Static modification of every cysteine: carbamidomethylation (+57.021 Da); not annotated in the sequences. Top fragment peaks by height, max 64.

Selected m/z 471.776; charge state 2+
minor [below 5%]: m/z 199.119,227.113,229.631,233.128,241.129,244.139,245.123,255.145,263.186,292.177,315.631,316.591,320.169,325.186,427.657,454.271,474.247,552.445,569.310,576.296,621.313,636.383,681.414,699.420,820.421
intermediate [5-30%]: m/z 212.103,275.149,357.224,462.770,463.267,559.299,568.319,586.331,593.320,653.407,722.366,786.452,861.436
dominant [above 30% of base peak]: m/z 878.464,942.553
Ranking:
* RSLPNLSR 99%
Modified residues: none
Intensity explained: 49%
Protein: SLAIN motif-containing protein 2 (SLAIN2, Q9P270)
Position in protein: 412-419
Species: Homo sapiens
Neutral mass: 941.537 Da
Labelled peaks:
b2-NH3	227.11
b2	244.14
y2-NH3	245.12
internal-LPN	325.19
b3	357.22
b4	454.27
precursor-H2O^2	462.77
precursor-NH3^2	463.27
b5	568.32
y5-NH3	569.31
y5	586.33
a6	653.41
b6	681.41
y6	699.42
y7	786.45
precursor	942.55

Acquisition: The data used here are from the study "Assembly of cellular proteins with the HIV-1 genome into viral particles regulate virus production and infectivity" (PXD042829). Species: Homo sapiens. Recorded for this sample: strain: SupT1; material: Flag immunoprecipitate from cell lysate. Proteolysis: trypsin. Instrument used: Q Exactive. These are deconvoluted peaks, so an ion of higher charge, the precursor included, can appear at its 1+ m/z.